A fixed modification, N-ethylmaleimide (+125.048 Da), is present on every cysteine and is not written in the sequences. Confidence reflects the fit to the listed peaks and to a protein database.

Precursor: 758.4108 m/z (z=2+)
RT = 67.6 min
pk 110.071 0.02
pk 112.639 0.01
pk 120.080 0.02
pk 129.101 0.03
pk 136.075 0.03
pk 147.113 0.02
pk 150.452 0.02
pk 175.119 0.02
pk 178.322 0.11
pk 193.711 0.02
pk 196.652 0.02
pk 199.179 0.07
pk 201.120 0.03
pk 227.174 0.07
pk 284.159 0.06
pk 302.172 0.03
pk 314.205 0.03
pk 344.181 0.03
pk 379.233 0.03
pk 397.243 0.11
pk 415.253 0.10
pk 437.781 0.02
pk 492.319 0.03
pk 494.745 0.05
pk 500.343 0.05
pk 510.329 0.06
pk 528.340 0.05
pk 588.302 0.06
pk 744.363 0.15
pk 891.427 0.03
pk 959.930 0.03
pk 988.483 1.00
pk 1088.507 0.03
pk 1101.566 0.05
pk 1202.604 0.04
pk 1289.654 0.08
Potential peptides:
#1 ILSTLPFPSSPSNR - 99%
Mods: none; Molecular formula: C68H110N18O21; Calculated monoisotopic mass: 1514.8093 Da; Precursor error: -1.5 ppm; Bonds covered: 7 of 13; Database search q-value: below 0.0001; Precursor neutral mass: 1514.807 Da; Cleavage: one end was not made by the enzyme; Residues whose order the peaks leave open: P8-N13
Explained peaks: 175.119 y1+; 744.363 y7+; 891.427 y8+; 988.483 y9+; 494.745 y9++; 1101.566 y10+; 1202.604 y11+; 1289.654 y12+; 227.174 b2+; 314.205 b3+; 415.253 b4+; 528.340 b5+; 397.243 b4-H2O+; 510.329 b5-H2O+; 199.179 a2+; 500.343 a5+; 284.159 internal-LST-H2O; 302.172 internal-LST; 120.080 immonium F

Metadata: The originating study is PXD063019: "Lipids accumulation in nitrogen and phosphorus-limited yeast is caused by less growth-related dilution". The study's record names Yarrowia lipolytica and Rhodotorula toruloides. Sample details: strain: IFO0880; material: cells; method: label-free data-dependent acquisition, Orbitrap Fusion Lumos. Enzyme: trypsin. Precursor fragmentation: HCD.